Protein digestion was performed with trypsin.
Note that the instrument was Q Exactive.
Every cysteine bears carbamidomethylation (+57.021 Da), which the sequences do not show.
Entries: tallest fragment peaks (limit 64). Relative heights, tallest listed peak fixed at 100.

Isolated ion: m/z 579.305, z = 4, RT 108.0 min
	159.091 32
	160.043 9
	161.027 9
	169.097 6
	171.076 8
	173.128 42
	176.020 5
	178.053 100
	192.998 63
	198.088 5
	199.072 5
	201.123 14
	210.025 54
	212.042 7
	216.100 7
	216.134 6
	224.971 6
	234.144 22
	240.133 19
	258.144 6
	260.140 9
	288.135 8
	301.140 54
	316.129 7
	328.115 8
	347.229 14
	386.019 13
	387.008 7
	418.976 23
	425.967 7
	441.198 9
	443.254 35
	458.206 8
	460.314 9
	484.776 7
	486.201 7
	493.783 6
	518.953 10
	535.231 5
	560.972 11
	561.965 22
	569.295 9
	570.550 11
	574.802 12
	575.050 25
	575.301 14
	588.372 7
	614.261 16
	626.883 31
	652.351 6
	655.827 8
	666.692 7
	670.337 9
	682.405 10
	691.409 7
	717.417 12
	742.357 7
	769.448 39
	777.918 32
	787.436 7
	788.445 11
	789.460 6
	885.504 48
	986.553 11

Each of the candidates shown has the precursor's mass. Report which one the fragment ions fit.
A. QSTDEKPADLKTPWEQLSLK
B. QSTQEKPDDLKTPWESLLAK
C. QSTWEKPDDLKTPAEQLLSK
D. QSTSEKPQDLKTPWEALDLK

Answer: C, QSTWEKPDDLKTPAEQLLSK.

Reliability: almost certain, 99%
Ion assignments: 159.091 [imm(W)]; 198.088 [b2-H2O]; 199.072 [b2-NH3]; 216.100 [b2]; 216.134 [y2-H2O]; 234.144 [y2]; 328.115 [int. PDD]; 347.229 [y3]; 441.198 [int. PDDL]; 443.254 [y8^2]; 460.314 [y4]; 484.776 [y9-H2O^2]; 486.201 [b4-NH3]; 493.783 [y9^2]; 518.953 [y14^3]; 535.231 [b9-H2O^2]; 569.295 [int. PDDLK]; 574.802 [precursor-H2O^4]; 575.050 [precursor-NH3^4]; 575.301 [precursor-NH3^4+i]; 588.372 [y5]; 614.261 [b5-H2O]; 655.827 [b11-H2O^2]; 666.692 [y17^3]; 670.337 [int. PDDLKT]; 717.417 [y6]; 742.357 [b6-H2O]; 777.918 [y14^2]; 788.445 [y7]; 885.504 [y8]; 986.553 [y9]